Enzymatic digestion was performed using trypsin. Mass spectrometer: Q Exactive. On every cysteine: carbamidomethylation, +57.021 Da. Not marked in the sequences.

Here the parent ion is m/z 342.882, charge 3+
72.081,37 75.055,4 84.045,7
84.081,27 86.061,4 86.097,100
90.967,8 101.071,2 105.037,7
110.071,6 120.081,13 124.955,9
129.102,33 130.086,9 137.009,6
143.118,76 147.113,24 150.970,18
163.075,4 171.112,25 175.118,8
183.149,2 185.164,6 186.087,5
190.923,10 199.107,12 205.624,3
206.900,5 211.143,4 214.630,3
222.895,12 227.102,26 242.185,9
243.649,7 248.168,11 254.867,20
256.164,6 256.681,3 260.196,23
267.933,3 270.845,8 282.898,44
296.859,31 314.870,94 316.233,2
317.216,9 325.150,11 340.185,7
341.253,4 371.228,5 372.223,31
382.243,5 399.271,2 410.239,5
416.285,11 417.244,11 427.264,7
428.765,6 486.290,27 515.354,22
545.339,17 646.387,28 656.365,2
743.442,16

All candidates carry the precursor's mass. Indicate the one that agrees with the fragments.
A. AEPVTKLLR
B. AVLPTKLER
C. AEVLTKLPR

B, peptide AVLPTKLER.

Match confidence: 99%
Fragment annotation: 72.081 is imm V, 84.045 is imm E-H2O, 84.081 is imm K-NH3, 86.097 is imm L/I, 143.118 is a2, 171.112 is b2, 175.118 is y1, 371.228 is int. KLE, 372.223 is y6^2, 417.244 is y3, 428.765 is y7^2, 545.339 is y4, 646.387 is y5, 743.442 is y6